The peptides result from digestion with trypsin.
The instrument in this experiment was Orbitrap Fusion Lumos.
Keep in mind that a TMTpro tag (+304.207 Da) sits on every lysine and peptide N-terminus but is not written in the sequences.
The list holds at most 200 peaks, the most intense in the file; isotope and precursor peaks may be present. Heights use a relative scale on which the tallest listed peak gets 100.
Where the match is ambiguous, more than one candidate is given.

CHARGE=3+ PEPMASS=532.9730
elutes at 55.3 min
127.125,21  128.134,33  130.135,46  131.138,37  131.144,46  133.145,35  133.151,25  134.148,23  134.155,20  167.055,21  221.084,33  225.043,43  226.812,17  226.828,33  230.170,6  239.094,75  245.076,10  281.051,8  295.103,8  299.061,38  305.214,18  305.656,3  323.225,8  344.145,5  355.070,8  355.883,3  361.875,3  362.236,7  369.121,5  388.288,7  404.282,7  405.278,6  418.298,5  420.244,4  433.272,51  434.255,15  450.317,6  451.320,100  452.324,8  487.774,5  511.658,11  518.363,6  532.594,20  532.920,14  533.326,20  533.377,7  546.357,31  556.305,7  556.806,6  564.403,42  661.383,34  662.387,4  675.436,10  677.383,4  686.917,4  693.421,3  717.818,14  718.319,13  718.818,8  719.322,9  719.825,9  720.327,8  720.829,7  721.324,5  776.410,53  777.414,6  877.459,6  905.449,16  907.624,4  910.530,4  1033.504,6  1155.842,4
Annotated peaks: 451.320 y_1, 776.410 b_5, 433.272 b_2, 131.144 tag reporter, 130.135 tag reporter, 564.403 y_2, 131.138 tag reporter, 133.145 tag reporter, 661.383 b_4, 128.134 tag reporter, 546.357 b_3, 133.151 tag reporter, 134.148 tag reporter, 127.125 tag reporter, 134.155 tag reporter, 305.214 tag ion, 905.449 b_6, 675.436 y_3-NH3, 245.076 internal-DE, 452.324 y_1 M+1, 362.236 b_1, 1033.504 b_7, 518.363 a_3, 405.278 a_2, 877.459 a_6, 777.414 b_5 M+1, 344.145 internal-LDD, 662.387 b_4 M+1
Match: GALDDEQLK
Probability correct: 0.99
Modified residues: only the fixed ones | Formula: C57[13C]14H119N13[15N]4O23 | Matched intensity: 57% | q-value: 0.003